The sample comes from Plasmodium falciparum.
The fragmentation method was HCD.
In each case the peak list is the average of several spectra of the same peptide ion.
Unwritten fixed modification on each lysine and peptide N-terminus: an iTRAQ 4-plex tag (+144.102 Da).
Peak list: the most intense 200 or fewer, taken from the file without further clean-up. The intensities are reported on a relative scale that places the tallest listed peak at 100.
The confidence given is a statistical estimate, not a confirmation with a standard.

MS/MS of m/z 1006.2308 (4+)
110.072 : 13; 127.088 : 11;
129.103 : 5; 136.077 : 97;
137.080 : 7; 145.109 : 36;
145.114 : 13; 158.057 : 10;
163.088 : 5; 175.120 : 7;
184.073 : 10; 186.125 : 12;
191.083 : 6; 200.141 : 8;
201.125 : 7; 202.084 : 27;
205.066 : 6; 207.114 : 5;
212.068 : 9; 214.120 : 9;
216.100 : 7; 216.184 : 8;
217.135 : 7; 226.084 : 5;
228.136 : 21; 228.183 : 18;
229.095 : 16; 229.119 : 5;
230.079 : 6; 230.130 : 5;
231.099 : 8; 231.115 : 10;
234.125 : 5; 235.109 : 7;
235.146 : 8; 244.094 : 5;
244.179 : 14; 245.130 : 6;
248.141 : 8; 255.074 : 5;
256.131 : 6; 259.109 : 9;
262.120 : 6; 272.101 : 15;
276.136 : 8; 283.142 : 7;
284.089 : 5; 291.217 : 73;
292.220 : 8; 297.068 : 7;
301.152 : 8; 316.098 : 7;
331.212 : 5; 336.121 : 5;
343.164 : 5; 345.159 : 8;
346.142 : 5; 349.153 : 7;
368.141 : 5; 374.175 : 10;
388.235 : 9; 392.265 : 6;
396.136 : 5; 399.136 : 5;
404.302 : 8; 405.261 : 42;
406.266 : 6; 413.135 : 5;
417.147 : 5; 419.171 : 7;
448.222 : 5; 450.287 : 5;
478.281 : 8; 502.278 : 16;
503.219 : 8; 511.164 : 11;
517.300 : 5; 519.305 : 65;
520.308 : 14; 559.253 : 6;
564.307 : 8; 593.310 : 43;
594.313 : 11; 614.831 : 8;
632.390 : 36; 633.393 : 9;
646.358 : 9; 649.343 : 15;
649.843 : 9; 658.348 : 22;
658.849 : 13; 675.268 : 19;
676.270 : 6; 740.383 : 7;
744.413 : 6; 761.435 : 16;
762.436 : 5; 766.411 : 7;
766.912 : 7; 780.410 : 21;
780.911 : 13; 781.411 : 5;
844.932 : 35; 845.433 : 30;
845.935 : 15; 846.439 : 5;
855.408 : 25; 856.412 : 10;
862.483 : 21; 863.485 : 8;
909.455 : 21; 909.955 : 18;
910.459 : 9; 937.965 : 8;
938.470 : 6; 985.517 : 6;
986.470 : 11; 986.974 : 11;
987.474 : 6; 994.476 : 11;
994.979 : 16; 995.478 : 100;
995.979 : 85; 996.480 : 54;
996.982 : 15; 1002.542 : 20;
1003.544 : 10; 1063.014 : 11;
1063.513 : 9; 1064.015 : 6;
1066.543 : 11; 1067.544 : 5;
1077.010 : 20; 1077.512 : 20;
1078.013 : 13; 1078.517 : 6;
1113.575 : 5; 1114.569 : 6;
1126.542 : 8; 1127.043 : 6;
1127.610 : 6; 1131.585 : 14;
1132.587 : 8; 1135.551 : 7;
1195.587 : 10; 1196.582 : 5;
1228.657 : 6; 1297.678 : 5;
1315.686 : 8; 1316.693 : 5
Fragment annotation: y1 +K 291.217; y2 +N 405.261; y3 +N 519.305; y4 +I 632.390; y5 +E 761.435; y6 +T 862.483; y8 +GM(+15.99) 1066.543; y9 +E 1195.587; b1 +V 244.179; b2 +S 331.212; b3 +F 478.281; b4 +D 593.310; b5 +F 740.383; b6 +D 855.408; b7 +K 1127.610; b7++ 564.307; b8 +T 1228.657; b8++ 614.831; b9 +S 1315.686; b9++ 658.348; b11++ +PF 780.410; b12++ +E 844.932; b13++ +E 909.455; b14++ +G 937.965; b15++ +D 995.478; b16++ +Y 1077.010; b17++ +V 1126.542; y2-NH3 388.235; y3-NH3 502.278; y5-NH3 744.413; y8-CH4SO 1002.542; y9-CH4SO 1131.585; b9-H2O 1297.678; b9-H2O++ 649.343; b15-H2O++ 986.470; a1 216.184; a3 450.287; SN-H2O internal 184.073; NV-CO internal 186.125; VQ-CO internal 200.141; VE-CO internal 201.125; SN internal 202.084; GM(+15.99) internal 205.066; SF-CO internal 207.114; NV internal 214.120; PF-CO internal 217.135; VQ internal 228.136; NN internal 229.095; VE internal 229.119; TE internal 231.099; SF internal 235.109; PF internal 245.130; QF-CO internal 248.141; QF internal 276.136; SNV-H2O internal 283.142; SNV internal 301.152; GDY internal 336.121; NVE internal 343.164; FSN internal 349.153; PFE internal 374.175; FSNV internal 448.222; PFEE internal 503.219; PFEEGD internal 675.268; imm Y 136.077; intact tag 145.109; imm Y 13C 137.080; y1 13C 292.220; y2 13C 406.266; y3 13C 520.308; b4 13C 594.313; y4 13C 633.393; b9-H2O++ 13C 649.843; b9++ 13C 658.849; PFEEGD internal 13C 676.270; y5 13C 762.436; b11++ 13C 780.911; b11++ 13C2 781.411; b12++ 13C 845.433; b12++ 13C2 845.935; b12++ 13C3 846.439; b6 13C 856.412; y6 13C 863.485; b13++ 13C 909.955; b13++ 13C2 910.459; b14++ 13C 938.470; b15-H2O++ 13C 986.974; b15-H2O++ 13C2 987.474; b15++ 13C 995.979; b15++ 13C2 996.480; b15++ 13C3 996.982; y8-CH4SO 13C 1003.544; y8 13C 1067.544; b16++ 13C 1077.512; b16++ 13C2 1078.013; b16++ 13C3 1078.517; b17++ 13C 1127.043; y9-CH4SO 13C 1132.587; y9 13C 1196.582; b9 13C 1316.693
Peptide matches:
1) VSFDFDKTSPFEEGDYVQFSNVEGM(+15.99)TEINNK 0.99
Mods: oxidation on M25
Theoretical neutral mass: 4020.8941 Da
Intensity explained: 80%
Cleavages seen: 24 of 30